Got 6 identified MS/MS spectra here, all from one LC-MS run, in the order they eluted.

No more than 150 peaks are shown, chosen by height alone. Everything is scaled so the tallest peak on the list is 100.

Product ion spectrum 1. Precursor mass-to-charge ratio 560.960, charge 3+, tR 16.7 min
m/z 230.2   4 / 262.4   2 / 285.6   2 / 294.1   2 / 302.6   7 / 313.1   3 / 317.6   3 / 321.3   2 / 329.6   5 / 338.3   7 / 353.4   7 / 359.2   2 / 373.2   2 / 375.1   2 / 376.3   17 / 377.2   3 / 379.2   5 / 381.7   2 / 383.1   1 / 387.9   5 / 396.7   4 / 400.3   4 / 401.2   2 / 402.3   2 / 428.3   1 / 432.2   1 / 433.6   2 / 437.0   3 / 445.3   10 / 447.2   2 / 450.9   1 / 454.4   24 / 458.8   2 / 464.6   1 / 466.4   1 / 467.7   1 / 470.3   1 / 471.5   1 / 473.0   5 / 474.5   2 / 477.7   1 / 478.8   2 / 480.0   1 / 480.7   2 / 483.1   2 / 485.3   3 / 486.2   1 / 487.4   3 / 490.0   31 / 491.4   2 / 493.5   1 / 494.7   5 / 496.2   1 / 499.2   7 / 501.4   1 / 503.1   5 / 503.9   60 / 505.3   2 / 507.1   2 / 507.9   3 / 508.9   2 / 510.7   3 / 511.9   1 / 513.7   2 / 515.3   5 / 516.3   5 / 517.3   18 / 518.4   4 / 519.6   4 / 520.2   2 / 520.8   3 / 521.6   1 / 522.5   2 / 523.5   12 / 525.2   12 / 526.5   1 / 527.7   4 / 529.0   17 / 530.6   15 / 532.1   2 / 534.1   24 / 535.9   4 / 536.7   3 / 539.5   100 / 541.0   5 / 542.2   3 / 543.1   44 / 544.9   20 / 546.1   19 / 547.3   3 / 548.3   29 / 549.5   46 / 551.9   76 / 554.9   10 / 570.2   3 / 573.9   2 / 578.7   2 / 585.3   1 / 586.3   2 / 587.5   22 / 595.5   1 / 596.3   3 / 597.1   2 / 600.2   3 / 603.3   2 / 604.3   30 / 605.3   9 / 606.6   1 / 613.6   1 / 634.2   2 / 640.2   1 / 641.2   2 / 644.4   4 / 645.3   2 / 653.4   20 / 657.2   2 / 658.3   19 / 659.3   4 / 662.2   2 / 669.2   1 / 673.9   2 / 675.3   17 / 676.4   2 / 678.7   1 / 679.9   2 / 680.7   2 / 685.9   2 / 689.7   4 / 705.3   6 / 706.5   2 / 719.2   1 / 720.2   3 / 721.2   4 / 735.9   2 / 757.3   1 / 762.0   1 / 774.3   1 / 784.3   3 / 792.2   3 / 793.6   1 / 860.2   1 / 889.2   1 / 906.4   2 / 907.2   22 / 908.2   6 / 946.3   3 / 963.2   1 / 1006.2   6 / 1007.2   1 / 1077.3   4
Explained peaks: 376.3 is y1+ +K(tmt), 490.0 is y2+ +N, 604.3 is y3+ +N, 675.3 is y4+ +A, 634.2 is b3+ +(tmt)-EQM(ox), 705.3 is b4+ +A, 792.2 is b5+ +S, 907.2 is b6+ +D, 454.4 is b6++, 1006.2 is b7+ +V, 503.9 is b7++, 539.5 is b8++ +A, 658.3 is y4-NH3+, 445.3 is y6++ or b6-H2O++, 554.9 is prec-H2O+++, 377.2 is y1+ isotope, 605.3 is y3+ isotope, 659.3 is y4-NH3+ isotope, 676.4 is y4+ isotope, 706.5 is b4+ isotope, 908.2 is b6+ isotope, 1007.2 is b7+ isotope
ID: (tmt)-EQM(ox)ASDVANNK(tmt)
Confidence: 0.99
PTMs: a TMT 6/10/11-plex tag on the N-terminus, oxidation on M3 and a TMT 6/10/11-plex tag on K11 | Share of listed intensity explained: 37% | Source protein: DNA (cytosine-5)-methyltransferase 3B (DNMT3B, Q9UBC3) | Taxon: Homo sapiens

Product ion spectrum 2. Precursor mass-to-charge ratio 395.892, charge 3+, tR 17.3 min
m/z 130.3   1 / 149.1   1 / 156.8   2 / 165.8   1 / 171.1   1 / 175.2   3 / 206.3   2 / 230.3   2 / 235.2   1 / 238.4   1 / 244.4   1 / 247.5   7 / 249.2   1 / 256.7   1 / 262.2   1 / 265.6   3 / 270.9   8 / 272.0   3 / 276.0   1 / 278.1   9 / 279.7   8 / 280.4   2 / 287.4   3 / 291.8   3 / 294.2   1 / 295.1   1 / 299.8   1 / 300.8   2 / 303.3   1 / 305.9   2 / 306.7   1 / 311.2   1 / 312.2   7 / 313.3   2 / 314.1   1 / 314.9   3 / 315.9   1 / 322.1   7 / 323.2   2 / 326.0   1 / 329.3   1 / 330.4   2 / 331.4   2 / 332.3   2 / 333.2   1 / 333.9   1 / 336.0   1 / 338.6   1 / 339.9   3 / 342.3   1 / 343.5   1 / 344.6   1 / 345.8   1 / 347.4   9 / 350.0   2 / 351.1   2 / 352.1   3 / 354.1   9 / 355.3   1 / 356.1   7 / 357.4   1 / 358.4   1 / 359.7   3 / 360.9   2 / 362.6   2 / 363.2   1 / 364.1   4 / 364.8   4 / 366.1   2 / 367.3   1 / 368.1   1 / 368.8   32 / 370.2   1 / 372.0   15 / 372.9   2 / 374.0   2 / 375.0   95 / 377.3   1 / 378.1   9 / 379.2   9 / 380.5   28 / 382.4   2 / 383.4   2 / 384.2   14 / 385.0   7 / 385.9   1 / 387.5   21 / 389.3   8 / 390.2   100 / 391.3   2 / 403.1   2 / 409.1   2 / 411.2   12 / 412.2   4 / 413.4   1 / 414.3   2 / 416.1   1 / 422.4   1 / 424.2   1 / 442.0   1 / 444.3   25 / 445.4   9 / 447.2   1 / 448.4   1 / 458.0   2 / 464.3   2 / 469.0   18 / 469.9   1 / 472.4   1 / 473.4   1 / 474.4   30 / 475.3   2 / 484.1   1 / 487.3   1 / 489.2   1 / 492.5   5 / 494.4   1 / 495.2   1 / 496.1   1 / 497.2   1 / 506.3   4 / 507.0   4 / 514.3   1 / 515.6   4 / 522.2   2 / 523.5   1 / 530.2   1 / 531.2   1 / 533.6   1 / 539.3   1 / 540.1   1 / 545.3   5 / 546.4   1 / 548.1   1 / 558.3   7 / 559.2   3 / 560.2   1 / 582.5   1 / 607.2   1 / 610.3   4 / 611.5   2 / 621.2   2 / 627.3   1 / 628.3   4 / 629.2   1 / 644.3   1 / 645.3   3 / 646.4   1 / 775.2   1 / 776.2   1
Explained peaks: 175.2 is y1+ +R, 312.2 is y2+ +H, 411.2 is y3+ +V, 558.3 is y4+ +M(ox), 279.7 is y4++, 645.3 is y5+ +S, 372.0 is y6++ +P, 444.3 is b2+ +(tmt)-TL, 379.2 is b5-H2O++, 390.2 is prec-H2O+++, 412.2 is y3+ isotope, 445.4 is b2+ isotope, 559.2 is y4+ isotope, 646.4 is y5+ isotope
ID: (tmt)-TLPSM(ox)VHR
Confidence: 0.99
PTMs: a TMT 6/10/11-plex tag on the N-terminus and oxidation on M5 | Share of listed intensity explained: 29% | Source protein: ADP-ribosylation factor GTPase-activating protein 1 (ARFGAP1, Q8N6T3) | Taxon: Homo sapiens

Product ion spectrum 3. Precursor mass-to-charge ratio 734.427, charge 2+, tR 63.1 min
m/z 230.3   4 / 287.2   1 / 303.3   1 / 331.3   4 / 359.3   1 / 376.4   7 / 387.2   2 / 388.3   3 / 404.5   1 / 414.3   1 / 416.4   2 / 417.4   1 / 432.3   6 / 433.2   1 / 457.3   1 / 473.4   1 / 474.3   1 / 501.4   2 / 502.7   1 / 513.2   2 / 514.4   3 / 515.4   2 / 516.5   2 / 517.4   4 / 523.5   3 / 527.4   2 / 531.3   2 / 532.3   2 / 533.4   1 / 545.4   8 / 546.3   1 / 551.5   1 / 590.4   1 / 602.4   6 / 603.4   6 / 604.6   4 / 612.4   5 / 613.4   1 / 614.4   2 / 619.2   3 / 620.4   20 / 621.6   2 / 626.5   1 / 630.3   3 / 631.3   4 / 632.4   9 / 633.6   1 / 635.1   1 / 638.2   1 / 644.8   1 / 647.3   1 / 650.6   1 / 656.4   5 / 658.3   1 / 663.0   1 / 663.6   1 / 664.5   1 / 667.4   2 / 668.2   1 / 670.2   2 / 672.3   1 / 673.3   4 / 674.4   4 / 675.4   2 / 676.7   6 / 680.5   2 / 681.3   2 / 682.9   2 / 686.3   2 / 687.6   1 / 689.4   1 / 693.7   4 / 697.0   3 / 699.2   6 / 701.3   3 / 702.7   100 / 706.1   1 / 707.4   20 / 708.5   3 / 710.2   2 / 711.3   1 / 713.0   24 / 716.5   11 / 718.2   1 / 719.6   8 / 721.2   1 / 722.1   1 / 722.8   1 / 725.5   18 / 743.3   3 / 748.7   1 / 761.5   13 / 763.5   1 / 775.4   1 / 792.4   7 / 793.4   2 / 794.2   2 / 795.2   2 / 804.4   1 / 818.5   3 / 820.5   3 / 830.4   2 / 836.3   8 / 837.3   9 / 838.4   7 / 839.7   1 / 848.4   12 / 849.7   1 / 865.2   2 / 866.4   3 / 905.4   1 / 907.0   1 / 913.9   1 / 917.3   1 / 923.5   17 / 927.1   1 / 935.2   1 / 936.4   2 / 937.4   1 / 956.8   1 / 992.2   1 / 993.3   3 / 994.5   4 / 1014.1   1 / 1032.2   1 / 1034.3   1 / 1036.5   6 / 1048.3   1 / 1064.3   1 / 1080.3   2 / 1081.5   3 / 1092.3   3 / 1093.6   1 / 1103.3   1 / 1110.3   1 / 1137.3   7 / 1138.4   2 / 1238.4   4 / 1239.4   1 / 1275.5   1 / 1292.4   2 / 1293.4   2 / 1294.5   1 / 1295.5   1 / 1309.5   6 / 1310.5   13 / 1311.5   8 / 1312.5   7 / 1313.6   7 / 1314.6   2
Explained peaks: 866.4 is y8+, 1036.5 is y10+ +LG, 331.3 is b1+ +(tmt)-T, 432.3 is b2+ +T, 602.4 is b4+ +LG, 994.5 is b8+, 848.4 is y8-H2O+, 517.4 is a3+, 923.5 is y9+ or b7+, 725.5 is prec-H2O++, 433.2 is b2+ isotope
ID: (tmt)-TTLGHLAAVEAR
Confidence: 0.90
PTMs: a TMT 6/10/11-plex tag on the N-terminus | Share of listed intensity explained: 13% | Source protein: Coiled-coil domain-containing protein 180 (CCDC180, Q9P1Z9) | Taxon: Homo sapiens

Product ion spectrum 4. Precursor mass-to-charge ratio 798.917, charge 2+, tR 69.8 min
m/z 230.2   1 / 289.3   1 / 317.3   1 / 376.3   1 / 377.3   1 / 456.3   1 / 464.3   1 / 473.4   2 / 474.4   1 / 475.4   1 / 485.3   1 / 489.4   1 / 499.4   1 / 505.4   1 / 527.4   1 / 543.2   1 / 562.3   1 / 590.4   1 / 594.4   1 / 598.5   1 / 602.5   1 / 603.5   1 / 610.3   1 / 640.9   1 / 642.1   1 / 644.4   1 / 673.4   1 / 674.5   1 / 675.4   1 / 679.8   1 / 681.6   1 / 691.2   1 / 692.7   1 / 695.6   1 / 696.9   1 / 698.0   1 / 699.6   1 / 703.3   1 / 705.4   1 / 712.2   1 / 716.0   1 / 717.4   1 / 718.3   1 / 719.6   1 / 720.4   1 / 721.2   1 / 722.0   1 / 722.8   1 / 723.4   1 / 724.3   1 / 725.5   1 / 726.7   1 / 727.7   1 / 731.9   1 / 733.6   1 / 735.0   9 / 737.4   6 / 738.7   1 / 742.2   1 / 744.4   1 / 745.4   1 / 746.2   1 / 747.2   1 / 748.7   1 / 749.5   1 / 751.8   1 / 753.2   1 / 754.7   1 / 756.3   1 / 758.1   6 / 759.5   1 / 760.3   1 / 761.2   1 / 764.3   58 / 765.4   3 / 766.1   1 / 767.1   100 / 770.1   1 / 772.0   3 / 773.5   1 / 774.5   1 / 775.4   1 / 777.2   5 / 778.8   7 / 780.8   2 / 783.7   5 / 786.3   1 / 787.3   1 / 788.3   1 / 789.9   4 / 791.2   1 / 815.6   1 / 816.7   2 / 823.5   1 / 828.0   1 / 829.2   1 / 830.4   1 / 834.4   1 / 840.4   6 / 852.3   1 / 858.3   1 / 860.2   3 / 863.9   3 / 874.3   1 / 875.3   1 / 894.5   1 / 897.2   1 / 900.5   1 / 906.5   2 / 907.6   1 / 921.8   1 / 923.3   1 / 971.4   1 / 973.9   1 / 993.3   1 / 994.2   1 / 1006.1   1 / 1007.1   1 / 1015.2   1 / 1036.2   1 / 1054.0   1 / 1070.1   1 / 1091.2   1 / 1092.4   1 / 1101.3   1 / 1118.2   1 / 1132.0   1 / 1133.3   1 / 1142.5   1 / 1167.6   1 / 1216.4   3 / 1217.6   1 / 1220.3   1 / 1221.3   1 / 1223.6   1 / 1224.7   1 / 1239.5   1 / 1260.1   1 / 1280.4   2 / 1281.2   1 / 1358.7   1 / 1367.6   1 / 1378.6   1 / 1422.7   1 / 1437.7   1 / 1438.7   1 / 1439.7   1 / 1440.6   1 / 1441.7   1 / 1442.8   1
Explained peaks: 737.4 is y6+, 860.2 is b6+, 789.9 is prec-H2O++
ID: (tmt)-SPIM(ox)ADFSSQIR
Confidence: 0.90
PTMs: a TMT 6/10/11-plex tag on the N-terminus and oxidation on M4 | Share of listed intensity explained: 4% | Source protein: Cullin-associated NEDD8-dissociated protein 2 (CAND2, O75155) | Taxon: Homo sapiens

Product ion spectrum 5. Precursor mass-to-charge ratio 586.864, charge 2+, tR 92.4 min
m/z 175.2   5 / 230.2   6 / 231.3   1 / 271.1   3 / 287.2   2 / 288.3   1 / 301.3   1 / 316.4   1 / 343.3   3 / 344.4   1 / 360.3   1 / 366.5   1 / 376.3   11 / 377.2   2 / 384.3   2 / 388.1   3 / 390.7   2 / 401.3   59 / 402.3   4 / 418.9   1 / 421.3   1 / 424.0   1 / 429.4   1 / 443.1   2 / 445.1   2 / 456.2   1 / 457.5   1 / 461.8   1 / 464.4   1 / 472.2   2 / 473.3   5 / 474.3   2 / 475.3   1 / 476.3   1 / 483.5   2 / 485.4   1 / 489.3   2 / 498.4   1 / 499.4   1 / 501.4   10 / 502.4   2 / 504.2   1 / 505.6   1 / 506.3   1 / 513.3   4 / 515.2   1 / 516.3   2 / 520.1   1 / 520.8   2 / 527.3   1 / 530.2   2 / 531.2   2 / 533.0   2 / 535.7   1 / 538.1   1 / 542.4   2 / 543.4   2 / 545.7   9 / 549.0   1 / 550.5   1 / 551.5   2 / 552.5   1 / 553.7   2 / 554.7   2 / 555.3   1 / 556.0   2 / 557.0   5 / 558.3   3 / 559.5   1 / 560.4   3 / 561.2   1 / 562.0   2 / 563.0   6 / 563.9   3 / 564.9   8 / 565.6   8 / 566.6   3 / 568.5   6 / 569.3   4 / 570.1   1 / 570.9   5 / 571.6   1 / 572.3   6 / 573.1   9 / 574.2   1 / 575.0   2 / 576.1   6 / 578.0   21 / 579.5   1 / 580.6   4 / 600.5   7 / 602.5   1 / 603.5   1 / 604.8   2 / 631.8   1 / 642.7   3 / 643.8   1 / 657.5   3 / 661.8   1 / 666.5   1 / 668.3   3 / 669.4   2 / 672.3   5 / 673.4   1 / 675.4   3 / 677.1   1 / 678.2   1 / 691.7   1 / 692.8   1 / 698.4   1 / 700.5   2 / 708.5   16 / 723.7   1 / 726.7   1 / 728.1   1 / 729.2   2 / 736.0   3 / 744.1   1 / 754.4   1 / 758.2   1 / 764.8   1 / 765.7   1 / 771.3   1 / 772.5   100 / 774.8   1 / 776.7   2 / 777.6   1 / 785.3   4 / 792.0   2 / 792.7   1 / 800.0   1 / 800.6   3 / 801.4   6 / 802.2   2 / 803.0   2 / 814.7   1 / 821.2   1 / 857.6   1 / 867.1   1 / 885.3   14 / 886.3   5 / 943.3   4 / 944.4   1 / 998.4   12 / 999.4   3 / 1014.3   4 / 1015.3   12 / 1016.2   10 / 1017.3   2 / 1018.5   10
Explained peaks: 175.2 is y1+ +R, 401.3 is y3+ +IL, 516.3 is y4+ +D, 573.1 is y5+ +G, 672.3 is y6+ +V, 785.3 is y7+ +L, 388.1 is b2+ +(tmt)-GT, 501.4 is b3+ +L, 600.5 is b4+ +V, 657.5 is b5+ +G, 772.5 is b6+ +D, 885.3 is b7+ +I, 998.4 is b8+ +L, 271.1 is y2-NH3+, 473.3 is a3+, 578.0 is prec-H2O++, 402.3 is y3+ isotope, 502.4 is b3+ isotope, 574.2 is y5+ isotope, 673.4 is y6+ isotope, 999.4 is b8+ isotope
ID: (tmt)-GTLVGDILR
Confidence: 0.99
PTMs: a TMT 6/10/11-plex tag on the N-terminus | Share of listed intensity explained: 46% | Source protein: Protein arginine methyltransferase NDUFAF7, mitochondrial (NDUFAF7, Q7L592) | Taxon: Homo sapiens

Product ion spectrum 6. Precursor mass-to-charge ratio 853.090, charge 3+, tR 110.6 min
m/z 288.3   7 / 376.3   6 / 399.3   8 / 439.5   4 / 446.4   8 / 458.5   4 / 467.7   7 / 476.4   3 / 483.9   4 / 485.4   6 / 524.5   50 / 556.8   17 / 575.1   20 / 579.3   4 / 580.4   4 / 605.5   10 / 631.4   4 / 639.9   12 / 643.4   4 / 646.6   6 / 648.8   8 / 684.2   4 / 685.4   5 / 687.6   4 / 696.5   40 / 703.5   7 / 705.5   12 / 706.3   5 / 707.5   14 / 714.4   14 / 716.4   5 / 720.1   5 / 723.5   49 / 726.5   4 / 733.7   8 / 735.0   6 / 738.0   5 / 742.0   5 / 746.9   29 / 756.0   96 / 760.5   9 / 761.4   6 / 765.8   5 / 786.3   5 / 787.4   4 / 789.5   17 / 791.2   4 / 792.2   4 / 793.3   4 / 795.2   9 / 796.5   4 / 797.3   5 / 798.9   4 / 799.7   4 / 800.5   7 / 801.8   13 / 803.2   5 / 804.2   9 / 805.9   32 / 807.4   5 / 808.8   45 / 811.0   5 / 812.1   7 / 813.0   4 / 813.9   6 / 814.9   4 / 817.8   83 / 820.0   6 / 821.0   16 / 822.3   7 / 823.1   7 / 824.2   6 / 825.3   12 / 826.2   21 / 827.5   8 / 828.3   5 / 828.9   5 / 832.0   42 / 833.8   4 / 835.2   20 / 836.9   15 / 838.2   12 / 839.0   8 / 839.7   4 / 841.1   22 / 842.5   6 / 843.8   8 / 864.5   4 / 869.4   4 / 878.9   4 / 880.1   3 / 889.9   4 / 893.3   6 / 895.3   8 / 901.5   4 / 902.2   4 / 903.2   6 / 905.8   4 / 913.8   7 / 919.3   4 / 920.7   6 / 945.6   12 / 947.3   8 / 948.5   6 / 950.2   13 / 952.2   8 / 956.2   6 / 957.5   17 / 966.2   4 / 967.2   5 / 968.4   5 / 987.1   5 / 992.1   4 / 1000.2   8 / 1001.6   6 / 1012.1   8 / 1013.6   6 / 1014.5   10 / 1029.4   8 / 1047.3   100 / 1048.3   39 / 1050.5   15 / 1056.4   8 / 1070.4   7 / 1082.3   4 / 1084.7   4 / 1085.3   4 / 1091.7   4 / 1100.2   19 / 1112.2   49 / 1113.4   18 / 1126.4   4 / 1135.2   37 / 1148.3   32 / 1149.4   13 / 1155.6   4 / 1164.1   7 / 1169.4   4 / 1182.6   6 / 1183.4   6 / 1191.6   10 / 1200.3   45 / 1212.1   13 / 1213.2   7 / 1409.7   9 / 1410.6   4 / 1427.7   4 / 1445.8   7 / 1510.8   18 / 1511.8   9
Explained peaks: 805.9 is y7+, 893.3 is y8+ +S, 950.2 is y9+ +G, 1047.3 is y10+ +P, 524.5 is y10++, 1148.3 is y11+ +T, 575.1 is y11++, 723.5 is y14++ +PSL, 832.0 is y16++ +GC(cam), 895.3 is b7+, 1112.2 is b9+ +GC(cam), 1409.7 is b12+ +PSL, 705.5 is b12++, 756.0 is b13++ +T, 804.2 is b14++ +P, 1000.2 is b18++, 1135.2 is b21++ +LGT, 696.5 is b12-H2O++, 1048.3 is y10+ isotope, 1149.4 is y11+ isotope, 1410.6 is b12+ isotope
ID: (tmt)-TTFGATSGC(cam)PSLTPGSC(cam)SLGTLR
Confidence: 0.99
PTMs: a TMT 6/10/11-plex tag on the N-terminus, carbamidomethylation on C9 and carbamidomethylation on C17 | Share of listed intensity explained: 38% | Source protein: Paired mesoderm homeobox protein 2B (PHOX2B, Q99453) | Taxon: Homo sapiens

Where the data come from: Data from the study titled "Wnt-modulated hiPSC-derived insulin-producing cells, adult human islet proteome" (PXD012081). Source organism: Homo sapiens. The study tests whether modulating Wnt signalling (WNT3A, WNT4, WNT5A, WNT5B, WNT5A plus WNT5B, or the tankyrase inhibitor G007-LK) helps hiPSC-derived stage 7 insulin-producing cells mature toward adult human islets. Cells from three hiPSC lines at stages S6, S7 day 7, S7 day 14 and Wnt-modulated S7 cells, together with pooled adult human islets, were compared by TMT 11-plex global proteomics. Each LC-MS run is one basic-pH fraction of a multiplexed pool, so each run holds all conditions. Conditions of this sample: run type: fraction series; material: hiPSC-derived pancreatic endocrine cells and adult pancreatic islets (mixed in TMT pool); extract: basic pH reversed-phase peptide fraction. Cleaved with trypsin. Acquisition: CID on Orbitrap Fusion. Fragments were measured at unit resolution, so match them within 0.5 m/z.